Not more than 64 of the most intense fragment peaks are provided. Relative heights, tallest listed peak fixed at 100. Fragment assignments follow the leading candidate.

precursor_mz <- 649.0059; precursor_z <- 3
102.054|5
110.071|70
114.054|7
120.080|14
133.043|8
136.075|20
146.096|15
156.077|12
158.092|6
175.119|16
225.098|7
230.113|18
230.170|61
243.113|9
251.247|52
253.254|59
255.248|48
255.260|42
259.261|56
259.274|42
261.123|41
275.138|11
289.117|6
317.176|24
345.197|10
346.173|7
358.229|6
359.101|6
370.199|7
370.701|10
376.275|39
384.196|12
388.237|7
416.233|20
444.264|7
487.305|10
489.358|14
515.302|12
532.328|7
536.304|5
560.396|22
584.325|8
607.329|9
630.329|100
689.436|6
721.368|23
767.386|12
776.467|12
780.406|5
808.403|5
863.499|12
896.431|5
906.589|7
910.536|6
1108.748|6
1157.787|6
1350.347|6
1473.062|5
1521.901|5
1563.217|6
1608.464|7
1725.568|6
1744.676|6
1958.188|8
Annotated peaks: imm(E) 102.054, imm(H) 110.071, whole tag 230.170, y1+ 376.275, b5++ 384.196, a2+ 388.237, b2+ 416.233, a3+ 487.305, y2+ 489.358, b3+ 515.302, y3+ 560.396, b4+ 630.329, y4+ 689.436, b5+ 767.386, y5+ 776.467, y6+ 863.499, b6+ 896.431
Interpretation: (+229.16)-GEVN(+0.98)HEWSSEAIK(+229.16)
Assignment confidence: 99%
Molecular formula: C80[13C]8H135N19[15N]2O28 | Calculated monoisotopic mass: 1943.9995 Da | Precursor error: -1.8 ppm | Explained intensity: 37% | Bond coverage: 11 of 12 | From protein: VWFD domain-containing protein (MGAL_10B092382A, A0A8B6HNF8)

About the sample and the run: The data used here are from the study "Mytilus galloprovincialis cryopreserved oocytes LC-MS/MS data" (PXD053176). The sample originates from Mytilus galloprovincialis. Proteolysis: trypsin. Measured on LTQ Orbitrap Elite.